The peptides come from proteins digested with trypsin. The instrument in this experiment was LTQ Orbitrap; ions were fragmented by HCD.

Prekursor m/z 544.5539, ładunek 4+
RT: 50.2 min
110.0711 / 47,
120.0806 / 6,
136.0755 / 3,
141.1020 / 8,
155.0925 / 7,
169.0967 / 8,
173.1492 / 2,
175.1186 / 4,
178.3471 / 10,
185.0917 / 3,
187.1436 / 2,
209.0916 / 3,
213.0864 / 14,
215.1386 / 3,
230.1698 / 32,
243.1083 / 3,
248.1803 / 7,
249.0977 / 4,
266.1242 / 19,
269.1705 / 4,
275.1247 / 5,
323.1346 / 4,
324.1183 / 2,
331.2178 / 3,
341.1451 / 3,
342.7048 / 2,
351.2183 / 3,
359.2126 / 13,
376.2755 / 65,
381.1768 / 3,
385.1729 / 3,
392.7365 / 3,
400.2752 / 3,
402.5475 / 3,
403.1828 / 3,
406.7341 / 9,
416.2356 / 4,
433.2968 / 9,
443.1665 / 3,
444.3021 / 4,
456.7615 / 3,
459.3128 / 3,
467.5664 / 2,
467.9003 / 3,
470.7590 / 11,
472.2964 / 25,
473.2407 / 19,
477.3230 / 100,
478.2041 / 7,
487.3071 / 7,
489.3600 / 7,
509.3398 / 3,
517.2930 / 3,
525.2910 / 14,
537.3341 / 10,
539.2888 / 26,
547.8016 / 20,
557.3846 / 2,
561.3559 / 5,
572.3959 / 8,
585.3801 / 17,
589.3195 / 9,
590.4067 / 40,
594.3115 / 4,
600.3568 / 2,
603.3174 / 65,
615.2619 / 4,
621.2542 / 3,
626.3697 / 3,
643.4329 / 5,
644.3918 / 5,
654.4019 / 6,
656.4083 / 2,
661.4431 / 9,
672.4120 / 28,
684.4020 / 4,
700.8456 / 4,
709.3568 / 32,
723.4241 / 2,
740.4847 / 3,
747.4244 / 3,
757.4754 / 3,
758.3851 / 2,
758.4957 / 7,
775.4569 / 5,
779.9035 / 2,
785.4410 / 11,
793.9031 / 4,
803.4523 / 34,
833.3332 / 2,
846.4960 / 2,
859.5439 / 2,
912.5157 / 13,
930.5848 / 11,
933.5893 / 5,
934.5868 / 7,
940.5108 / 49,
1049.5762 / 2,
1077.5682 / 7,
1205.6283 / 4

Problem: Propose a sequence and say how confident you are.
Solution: [+229.1629]-ELLSMHHQPDPALTK[+229.1629]
Reliability: 99%

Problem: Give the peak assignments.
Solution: 376.2755 = y1 +K[+229.1629], 477.3230 = y2 +T, 590.4067 = y3 +L, 661.4431 = y4 +A, 758.4957 = y5 +P, 359.2126 = b1 +[+229.1629]-E, 472.2964 = b2 +L, 585.3801 = b3 +L, 672.4120 = b4 +S, 803.4523 = b5 +M, 940.5108 = b6 +H, 470.7590 = b6²⁺, 1077.5682 = b7 +H, 539.2888 = b7²⁺, 1205.6283 = b8 +Q, 603.3174 = b8²⁺, 402.5475 = b8³⁺, 709.3568 = b10²⁺ +PD, 473.2407 = b10³⁺, 459.3128 = y2-H2O, 572.3959 = y3-H2O, 643.4329 = y4-H2O, 740.4847 = y5-H2O, 654.4019 = b4-H2O, 785.4410 = b5-H2O, 594.3115 = b8-H2O²⁺, 700.8456 = b10-NH3²⁺, 331.2178 = a1, 444.3021 = a2, 557.3846 = a3, 775.4569 = a5, 912.5157 = a6, 1049.5762 = a7, 141.1020 = int. PA-CO, 169.0967 = int. PA, 185.0917 = int. PD-CO, 187.1436 = int. LT-CO, 213.0864 = int. PD, 215.1386 = int. LT, 266.1242 = int. HQ, 275.1247 = int. HH, 341.1451 = int. QPD, 381.1768 = int. PDPA, 403.1828 = int. HHQ, 478.2041 = int. HQPD, 110.0711 = immonium H, 230.1698 = cleaved tag

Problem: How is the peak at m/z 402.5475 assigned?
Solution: That peak, m/z 402.5475, is b8³⁺: the first 8 residues (ELLSMHHQ), charge 3+.

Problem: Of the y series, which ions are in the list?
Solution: y1, y2, y3, y4 and y5.

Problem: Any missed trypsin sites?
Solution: None.

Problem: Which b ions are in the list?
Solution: b1, b2, b3, b4, b5, b6, b7, b8 and b10.